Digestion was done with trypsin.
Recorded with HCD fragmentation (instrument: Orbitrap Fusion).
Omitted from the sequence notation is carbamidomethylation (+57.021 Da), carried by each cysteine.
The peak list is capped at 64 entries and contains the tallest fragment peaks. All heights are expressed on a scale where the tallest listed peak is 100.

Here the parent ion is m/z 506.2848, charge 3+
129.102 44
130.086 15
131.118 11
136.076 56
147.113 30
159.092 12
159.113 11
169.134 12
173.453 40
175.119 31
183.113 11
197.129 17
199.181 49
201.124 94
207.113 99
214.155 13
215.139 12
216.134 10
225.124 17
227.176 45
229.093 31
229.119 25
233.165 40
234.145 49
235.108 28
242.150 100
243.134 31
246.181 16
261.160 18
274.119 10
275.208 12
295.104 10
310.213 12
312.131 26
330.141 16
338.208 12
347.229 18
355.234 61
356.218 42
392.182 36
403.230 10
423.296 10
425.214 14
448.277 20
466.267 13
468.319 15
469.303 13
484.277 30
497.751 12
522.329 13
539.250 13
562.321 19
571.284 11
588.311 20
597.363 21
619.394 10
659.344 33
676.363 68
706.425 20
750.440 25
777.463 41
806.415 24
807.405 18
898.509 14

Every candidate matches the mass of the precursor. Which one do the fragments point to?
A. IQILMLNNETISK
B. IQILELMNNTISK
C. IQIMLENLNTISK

B, i.e. IQILELMNNTISK. Matched b and y ion counts: 7 for A, 11 for B and 8 for C.

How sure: 99%
Peaks accounted for:
129.102  y1-H2O
130.086  y1-NH3
147.113  y1
214.155  a2
216.134  y2-H2O
225.124  b2-NH3
234.145  y2
242.150  b2
312.131  int(NNT-H2O)
330.141  int(NNT)
338.208  b3-NH3
347.229  y3
355.234  b3
356.218  int(ILE)
448.277  y4
468.319  b4
469.303  int(ILEL)
484.277  int(QILE)
562.321  y5
597.363  b5
676.363  y6
807.405  y7